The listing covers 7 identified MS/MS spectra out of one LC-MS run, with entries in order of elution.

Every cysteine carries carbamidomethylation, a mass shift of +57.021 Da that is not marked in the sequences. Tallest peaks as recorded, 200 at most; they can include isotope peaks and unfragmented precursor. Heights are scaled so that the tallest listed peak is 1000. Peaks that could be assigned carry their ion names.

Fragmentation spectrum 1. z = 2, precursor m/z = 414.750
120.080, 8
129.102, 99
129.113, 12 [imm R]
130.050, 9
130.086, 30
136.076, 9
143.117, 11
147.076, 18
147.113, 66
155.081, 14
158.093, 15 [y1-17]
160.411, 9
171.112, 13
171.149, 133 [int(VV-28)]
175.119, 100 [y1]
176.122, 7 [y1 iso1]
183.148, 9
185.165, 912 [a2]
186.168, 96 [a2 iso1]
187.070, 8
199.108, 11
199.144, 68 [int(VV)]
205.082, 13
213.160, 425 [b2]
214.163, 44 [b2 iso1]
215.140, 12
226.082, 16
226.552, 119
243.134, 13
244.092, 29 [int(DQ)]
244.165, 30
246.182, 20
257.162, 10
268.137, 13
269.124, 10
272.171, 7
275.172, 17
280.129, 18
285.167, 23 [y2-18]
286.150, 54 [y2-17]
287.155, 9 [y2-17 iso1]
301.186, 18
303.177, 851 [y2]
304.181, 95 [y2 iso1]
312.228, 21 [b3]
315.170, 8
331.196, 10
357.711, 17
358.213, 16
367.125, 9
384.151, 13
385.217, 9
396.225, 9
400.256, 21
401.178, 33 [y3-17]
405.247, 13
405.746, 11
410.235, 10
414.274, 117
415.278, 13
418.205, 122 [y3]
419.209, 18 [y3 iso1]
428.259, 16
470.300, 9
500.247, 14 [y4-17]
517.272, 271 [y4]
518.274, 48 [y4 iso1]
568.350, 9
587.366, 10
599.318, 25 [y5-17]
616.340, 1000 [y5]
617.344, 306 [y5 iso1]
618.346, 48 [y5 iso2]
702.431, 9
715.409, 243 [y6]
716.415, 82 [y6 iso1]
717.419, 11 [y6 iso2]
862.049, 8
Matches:
* IVVVDQR (prob. 99%)
Elemental formula: C36H65N11O11 | Intensity explained: 84% | Bonds covered: 6 of 6 | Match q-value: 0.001 | Residues the ladder does not order: none

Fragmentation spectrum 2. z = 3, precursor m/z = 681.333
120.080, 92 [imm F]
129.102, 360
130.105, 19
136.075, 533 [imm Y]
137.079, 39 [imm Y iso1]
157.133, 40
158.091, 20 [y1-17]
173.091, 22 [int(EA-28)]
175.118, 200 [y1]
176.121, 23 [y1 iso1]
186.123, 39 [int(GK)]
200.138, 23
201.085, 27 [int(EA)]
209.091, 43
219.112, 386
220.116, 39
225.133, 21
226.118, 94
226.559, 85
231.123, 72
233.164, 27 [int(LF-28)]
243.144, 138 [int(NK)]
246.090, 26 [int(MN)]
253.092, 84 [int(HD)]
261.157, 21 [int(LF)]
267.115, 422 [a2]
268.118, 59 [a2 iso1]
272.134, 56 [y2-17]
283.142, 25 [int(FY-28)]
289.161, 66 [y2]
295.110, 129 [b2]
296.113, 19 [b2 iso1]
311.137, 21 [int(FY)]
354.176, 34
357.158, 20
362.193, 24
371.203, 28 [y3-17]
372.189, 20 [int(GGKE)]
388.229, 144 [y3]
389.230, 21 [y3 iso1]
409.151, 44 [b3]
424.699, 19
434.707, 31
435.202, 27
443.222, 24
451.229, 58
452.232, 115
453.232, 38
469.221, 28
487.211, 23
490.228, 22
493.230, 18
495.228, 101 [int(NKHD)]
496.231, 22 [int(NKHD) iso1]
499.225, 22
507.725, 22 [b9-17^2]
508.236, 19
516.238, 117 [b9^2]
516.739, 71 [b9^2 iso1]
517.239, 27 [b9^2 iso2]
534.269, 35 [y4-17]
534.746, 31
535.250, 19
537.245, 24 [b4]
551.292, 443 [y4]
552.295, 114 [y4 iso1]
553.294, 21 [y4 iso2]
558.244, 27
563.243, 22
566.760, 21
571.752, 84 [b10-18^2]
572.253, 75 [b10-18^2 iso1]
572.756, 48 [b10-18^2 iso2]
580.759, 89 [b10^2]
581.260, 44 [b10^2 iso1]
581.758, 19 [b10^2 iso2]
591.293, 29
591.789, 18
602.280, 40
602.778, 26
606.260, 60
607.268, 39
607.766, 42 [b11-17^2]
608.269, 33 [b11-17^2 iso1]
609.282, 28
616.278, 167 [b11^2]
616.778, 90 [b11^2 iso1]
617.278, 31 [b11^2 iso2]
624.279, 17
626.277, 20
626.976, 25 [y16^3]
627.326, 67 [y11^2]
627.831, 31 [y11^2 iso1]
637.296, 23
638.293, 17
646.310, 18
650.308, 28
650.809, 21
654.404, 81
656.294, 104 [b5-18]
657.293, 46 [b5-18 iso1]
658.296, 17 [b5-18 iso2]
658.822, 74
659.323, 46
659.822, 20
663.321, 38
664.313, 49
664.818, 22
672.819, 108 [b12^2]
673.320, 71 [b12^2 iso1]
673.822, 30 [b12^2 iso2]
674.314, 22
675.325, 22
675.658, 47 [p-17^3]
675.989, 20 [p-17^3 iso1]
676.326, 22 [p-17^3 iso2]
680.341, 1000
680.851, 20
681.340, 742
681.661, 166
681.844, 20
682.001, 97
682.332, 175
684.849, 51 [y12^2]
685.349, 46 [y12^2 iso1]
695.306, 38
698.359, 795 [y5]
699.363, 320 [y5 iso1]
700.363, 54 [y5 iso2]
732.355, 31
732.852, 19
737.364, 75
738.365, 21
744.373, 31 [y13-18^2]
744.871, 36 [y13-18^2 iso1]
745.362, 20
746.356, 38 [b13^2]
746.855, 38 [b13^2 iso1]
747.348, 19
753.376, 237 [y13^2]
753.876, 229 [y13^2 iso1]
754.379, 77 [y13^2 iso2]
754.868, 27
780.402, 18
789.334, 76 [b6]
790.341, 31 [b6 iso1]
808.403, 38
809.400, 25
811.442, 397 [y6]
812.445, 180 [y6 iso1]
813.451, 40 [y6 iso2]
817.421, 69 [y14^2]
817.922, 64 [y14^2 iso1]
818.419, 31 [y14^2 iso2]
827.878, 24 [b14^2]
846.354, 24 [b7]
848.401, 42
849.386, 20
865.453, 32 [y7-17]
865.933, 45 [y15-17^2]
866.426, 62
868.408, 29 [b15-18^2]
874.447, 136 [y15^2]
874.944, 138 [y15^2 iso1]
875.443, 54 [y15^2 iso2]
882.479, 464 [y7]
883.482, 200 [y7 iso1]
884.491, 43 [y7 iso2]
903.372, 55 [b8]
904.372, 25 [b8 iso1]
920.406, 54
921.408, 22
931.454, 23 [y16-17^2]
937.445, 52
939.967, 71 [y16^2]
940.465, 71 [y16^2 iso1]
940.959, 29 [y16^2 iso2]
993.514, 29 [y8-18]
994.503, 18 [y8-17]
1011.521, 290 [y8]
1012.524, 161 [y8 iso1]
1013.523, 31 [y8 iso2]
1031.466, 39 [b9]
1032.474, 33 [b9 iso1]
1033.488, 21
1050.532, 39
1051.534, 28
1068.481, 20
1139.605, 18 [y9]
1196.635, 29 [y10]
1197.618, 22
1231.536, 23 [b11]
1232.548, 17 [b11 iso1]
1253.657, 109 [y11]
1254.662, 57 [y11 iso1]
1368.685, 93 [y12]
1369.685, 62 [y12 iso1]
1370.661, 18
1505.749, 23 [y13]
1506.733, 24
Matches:
* YMNKHDGGKEALFYVNR (prob. 99%)
Elemental formula: C91H136N26O26S | Intensity explained: 64% | Bonds covered: 16 of 16 | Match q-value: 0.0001 | Residues the ladder does not order: none

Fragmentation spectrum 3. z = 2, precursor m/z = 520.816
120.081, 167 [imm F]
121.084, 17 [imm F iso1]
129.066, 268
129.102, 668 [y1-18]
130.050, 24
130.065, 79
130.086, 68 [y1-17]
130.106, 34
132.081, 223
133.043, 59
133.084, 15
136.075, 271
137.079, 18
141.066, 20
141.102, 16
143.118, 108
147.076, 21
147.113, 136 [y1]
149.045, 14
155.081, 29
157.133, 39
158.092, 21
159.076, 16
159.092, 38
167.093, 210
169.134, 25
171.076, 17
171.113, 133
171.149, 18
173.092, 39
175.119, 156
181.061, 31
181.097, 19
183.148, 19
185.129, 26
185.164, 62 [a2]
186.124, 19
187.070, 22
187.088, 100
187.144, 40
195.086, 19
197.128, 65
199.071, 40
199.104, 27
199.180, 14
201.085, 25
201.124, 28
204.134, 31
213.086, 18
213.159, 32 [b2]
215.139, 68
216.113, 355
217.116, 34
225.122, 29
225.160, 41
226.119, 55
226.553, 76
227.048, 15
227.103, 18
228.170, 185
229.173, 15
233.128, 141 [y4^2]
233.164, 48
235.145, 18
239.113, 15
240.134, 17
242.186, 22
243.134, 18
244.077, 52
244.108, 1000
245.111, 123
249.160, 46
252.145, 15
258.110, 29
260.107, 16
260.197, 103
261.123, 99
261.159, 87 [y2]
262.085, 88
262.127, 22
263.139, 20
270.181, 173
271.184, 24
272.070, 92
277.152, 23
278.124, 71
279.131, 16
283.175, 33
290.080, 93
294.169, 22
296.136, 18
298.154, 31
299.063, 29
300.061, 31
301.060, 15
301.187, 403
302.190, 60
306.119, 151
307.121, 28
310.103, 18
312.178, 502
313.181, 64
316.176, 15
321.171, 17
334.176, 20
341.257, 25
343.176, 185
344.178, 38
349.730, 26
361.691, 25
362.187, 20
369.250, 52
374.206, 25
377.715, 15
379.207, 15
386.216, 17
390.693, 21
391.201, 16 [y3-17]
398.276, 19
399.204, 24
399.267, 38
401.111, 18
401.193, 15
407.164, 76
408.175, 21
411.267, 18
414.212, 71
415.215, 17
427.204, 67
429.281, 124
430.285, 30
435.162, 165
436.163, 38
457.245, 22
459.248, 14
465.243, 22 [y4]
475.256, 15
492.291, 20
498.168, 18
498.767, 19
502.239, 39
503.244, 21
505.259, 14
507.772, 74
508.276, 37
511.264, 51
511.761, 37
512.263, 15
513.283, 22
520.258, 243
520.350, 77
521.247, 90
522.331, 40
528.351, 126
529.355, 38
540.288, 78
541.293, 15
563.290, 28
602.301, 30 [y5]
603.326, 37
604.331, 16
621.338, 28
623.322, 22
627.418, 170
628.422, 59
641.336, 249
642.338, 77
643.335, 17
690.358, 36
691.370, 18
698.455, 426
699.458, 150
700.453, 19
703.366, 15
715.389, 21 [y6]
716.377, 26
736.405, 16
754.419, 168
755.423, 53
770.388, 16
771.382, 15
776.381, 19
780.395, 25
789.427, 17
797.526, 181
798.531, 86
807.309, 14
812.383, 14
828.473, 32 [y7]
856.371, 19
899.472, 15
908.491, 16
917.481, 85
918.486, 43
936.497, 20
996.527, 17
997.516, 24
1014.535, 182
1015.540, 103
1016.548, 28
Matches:
* VIILHGFNK (prob. 90%)
Elemental formula: C50H81N13O11 | Intensity explained: 11% | Bonds covered: 6 of 8 | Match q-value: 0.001 | Residues the ladder does not order: V1-I2, G6-F7

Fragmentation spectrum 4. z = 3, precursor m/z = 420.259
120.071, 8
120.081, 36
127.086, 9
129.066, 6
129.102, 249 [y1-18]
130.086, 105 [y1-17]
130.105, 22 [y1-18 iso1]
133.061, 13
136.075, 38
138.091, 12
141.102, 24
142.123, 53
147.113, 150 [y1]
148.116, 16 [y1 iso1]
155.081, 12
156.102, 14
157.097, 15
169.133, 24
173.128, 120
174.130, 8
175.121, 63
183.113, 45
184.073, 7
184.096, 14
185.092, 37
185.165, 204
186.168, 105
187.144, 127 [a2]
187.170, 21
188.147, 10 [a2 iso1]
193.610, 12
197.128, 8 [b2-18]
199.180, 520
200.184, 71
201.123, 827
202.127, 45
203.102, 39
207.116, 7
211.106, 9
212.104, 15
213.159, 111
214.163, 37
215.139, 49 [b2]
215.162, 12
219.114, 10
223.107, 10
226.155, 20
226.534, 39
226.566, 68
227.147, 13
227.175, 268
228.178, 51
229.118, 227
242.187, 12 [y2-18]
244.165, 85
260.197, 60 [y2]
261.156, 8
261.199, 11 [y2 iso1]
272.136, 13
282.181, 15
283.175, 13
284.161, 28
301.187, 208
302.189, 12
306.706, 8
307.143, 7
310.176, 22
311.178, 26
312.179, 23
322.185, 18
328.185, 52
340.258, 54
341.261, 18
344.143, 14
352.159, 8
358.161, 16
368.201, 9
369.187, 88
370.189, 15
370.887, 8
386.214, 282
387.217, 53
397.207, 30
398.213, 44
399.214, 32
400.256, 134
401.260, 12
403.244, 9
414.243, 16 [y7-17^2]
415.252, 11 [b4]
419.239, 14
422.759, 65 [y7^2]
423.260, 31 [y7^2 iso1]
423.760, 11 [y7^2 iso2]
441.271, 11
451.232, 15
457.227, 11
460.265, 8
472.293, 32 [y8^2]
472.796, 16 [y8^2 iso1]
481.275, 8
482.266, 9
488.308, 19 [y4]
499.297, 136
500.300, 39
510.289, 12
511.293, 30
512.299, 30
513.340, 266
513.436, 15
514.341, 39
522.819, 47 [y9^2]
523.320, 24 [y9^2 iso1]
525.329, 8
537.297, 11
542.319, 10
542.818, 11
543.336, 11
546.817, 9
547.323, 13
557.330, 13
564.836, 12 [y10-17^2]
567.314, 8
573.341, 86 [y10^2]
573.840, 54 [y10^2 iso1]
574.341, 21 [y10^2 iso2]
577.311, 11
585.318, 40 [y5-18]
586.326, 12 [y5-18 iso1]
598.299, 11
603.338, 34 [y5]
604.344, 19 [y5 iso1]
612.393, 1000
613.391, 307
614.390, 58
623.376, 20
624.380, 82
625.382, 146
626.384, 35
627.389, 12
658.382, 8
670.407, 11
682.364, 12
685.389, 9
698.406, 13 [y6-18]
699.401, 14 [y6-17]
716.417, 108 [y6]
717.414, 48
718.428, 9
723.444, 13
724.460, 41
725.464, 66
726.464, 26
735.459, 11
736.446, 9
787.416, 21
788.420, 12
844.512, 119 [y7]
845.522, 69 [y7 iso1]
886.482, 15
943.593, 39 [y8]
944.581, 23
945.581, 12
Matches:
* ITTVKLDEVLK (prob. 99%)
Elemental formula: C57H103N13O18 | Intensity explained: 19% | Bonds covered: 9 of 10 | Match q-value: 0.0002 | Residues the ladder does not order: E8-V9

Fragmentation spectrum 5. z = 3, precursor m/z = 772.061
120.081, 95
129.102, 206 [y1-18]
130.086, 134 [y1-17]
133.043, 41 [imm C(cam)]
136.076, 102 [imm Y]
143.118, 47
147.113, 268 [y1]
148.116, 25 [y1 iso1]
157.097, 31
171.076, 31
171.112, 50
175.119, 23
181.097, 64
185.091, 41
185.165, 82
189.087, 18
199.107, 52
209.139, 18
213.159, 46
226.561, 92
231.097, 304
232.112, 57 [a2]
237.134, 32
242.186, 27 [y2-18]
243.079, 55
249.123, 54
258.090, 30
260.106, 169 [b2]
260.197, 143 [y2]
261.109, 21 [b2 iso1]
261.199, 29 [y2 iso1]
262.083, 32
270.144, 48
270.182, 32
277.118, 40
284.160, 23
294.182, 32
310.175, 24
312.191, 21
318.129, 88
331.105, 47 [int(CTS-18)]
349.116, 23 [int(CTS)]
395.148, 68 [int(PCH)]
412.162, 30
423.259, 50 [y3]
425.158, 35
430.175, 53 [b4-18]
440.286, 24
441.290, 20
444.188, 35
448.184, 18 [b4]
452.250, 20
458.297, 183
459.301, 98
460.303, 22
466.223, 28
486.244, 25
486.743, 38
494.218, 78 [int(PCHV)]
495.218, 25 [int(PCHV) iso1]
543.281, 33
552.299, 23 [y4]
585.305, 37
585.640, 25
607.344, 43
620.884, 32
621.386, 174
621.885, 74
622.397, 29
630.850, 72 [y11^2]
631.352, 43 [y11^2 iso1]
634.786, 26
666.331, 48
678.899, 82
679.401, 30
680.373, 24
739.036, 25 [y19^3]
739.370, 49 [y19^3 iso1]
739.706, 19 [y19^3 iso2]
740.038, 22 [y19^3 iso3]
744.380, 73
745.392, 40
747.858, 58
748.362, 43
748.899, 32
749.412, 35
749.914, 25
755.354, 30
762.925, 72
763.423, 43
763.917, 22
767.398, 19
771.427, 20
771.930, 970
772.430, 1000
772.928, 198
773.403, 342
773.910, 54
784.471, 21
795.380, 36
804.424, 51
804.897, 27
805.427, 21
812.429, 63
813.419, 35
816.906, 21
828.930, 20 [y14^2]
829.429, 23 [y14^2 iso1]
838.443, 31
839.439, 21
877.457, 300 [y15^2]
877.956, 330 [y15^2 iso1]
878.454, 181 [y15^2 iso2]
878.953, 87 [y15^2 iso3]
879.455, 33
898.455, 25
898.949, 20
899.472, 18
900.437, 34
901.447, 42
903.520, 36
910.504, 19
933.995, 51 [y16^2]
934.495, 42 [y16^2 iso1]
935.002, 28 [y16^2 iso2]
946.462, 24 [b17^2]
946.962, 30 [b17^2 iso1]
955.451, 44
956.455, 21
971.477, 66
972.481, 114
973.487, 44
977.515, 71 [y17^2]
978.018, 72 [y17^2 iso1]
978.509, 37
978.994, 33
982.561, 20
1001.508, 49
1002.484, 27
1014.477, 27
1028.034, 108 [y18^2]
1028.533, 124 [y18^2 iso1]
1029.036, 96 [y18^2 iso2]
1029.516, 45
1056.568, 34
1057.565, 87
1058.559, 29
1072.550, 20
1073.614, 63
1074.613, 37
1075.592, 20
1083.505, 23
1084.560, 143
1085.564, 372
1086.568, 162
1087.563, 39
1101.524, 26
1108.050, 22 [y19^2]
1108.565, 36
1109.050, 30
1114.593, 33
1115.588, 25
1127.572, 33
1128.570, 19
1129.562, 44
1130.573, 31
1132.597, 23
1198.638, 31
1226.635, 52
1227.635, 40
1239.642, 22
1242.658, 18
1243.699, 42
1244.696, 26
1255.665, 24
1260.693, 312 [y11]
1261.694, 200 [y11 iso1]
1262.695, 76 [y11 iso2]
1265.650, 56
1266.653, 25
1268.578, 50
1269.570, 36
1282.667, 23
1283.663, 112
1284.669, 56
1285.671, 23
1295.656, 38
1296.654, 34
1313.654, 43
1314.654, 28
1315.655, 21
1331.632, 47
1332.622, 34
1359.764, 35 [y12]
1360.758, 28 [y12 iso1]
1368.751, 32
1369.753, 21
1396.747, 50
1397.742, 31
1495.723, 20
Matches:
* VCTSLPCHVPGGREIVEYLK (prob. 90%)
Elemental formula: C101H164N28O30S2 | Intensity explained: 31% | Bonds covered: 12 of 19 | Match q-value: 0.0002 | Residues the ladder does not order: C7-H8, P10-V16

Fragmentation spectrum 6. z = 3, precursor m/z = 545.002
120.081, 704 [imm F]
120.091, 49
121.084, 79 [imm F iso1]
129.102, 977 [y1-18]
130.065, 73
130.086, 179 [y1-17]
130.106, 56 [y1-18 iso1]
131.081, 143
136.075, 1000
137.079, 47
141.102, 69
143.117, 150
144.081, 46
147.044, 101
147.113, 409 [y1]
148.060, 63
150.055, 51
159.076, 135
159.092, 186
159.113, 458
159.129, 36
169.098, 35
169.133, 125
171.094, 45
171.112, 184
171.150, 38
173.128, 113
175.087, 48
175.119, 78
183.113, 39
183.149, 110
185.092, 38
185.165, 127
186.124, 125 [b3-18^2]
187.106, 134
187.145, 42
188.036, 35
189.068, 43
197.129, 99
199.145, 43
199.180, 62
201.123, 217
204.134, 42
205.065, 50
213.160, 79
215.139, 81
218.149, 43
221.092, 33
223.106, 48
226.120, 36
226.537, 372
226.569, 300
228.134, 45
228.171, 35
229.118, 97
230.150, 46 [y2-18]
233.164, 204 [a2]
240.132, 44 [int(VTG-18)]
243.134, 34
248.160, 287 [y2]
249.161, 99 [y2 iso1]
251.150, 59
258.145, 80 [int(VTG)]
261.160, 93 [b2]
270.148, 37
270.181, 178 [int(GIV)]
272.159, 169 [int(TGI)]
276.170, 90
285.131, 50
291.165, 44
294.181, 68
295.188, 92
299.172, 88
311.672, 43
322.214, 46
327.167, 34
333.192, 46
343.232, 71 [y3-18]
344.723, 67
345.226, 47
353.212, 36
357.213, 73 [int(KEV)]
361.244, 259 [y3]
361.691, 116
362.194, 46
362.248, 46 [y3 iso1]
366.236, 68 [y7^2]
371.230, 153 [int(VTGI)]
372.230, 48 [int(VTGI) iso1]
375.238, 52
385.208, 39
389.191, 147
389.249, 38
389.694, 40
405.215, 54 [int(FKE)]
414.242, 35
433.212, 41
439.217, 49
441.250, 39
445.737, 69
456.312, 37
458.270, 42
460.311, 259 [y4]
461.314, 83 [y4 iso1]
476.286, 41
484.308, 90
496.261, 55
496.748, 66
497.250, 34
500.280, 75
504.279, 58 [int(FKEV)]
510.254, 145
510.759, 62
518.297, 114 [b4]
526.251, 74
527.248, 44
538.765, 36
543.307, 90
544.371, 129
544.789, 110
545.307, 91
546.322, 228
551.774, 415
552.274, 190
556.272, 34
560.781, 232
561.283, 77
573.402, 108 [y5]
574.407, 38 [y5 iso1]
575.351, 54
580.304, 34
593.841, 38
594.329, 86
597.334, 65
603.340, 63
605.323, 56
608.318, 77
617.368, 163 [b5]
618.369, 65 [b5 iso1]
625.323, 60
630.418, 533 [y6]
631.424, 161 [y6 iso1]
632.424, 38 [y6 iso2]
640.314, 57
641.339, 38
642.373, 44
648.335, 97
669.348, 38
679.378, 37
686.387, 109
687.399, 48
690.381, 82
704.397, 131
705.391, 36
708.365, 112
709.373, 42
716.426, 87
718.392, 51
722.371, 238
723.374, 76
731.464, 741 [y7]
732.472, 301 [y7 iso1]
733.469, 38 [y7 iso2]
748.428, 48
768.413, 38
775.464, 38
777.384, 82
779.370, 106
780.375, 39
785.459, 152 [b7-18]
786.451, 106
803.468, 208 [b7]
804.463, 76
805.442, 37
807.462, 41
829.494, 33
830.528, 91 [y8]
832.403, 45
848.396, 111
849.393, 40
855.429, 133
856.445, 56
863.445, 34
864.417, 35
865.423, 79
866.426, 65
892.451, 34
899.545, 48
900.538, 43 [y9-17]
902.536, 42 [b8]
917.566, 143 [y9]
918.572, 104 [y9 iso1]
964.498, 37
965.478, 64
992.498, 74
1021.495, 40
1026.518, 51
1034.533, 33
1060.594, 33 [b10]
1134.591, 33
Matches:
* IFKEVVSVTGIVLTK (prob. 99%)
Elemental formula: C77H133N17O21 | Intensity explained: 38% | Bonds covered: 12 of 14 | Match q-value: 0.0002 | Residues the ladder does not order: I1-F2, K3-E4

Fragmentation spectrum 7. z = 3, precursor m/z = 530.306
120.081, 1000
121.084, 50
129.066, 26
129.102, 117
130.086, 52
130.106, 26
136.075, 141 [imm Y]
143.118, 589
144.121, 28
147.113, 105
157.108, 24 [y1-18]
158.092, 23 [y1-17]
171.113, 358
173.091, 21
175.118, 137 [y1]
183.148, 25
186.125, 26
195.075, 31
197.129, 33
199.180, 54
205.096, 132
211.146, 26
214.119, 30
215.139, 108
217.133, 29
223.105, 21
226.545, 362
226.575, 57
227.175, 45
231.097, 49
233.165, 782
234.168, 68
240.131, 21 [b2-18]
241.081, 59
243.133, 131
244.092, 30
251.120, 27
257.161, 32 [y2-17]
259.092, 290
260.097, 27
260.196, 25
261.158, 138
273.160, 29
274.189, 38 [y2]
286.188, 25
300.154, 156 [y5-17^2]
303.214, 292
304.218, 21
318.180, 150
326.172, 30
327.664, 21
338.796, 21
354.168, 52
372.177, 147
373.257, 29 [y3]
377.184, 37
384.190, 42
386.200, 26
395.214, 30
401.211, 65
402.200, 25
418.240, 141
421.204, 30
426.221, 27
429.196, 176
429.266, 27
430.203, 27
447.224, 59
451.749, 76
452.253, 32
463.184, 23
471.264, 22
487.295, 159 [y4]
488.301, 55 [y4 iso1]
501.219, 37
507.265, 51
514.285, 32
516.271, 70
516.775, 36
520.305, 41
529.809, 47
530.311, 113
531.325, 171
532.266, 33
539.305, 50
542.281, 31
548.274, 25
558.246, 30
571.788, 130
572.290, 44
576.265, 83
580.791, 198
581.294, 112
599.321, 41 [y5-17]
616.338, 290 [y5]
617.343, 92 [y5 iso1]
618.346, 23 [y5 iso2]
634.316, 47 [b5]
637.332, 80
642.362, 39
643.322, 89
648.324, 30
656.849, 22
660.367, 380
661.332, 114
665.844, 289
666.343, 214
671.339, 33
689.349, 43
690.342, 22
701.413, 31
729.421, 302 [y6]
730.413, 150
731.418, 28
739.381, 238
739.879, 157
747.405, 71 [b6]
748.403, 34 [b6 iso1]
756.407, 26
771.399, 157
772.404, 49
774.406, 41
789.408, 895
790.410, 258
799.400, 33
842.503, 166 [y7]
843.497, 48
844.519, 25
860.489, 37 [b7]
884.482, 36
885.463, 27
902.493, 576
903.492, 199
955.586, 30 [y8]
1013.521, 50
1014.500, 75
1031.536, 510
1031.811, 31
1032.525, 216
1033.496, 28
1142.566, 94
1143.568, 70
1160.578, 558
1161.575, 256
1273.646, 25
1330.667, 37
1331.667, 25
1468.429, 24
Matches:
* EKNVYILLENVVR (prob. 90%)
Elemental formula: C72H121N19O21 | Intensity explained: 12% | Bonds covered: 8 of 12 | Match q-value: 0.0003 | Residues the ladder does not order: E1-Y5

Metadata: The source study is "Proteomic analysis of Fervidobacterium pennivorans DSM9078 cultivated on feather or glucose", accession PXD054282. Material from Fervidobacterium pennivorans DSM 9078 was analysed. Experimental condition: strain: DSM 9078; genome: CP003260. enzyme=trypsin. MS used: Orbitrap Exploris 480.